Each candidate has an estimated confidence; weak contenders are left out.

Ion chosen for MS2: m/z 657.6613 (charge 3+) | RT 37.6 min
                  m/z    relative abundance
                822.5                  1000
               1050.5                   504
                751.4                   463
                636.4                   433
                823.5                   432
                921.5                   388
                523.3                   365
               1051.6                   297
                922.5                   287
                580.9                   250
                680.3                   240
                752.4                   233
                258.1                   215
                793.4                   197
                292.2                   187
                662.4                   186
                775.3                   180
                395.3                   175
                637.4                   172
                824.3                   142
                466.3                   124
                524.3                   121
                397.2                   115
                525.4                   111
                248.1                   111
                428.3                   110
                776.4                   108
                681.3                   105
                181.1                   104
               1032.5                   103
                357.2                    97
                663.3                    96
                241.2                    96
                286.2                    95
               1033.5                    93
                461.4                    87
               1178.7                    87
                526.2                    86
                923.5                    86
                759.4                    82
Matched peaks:
248.1: y2
292.2: b2
395.3: y3
397.2: b7²⁺
461.4: y9²⁺ or b8²⁺
466.3: y4
523.3: y5
524.3: y5 M+1
580.9: y11-H2O²⁺
636.4: y6
637.4: y6 M+1
680.3: b6
681.3: b6 M+1
751.4: y7
752.4: y7 M+1
775.3: b7-H2O
793.4: b7
822.5: y8
823.5: y8 M+1
921.5: y9
922.5: y9 M+1
1050.5: y10 or b9
1178.7: y11
Plausible peptides:
  YQTTEGIQEVADLGAFTK [secure]
Matched intensity: 75%; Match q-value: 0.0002

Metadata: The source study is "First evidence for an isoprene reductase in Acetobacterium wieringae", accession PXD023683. The sample: organism: enrichment culture (Acetobacterium wieringae and Comamonas sp.); material: cells; medium: H2/bicarbonate minimal medium; treatment: no isoprene; time: 10 days. The protein sample was treated with trypsin for digestion. Instrument: Orbitrap Fusion Lumos; fragmentation: HCD. Expect fragment mass errors of up to 0.5 m/z.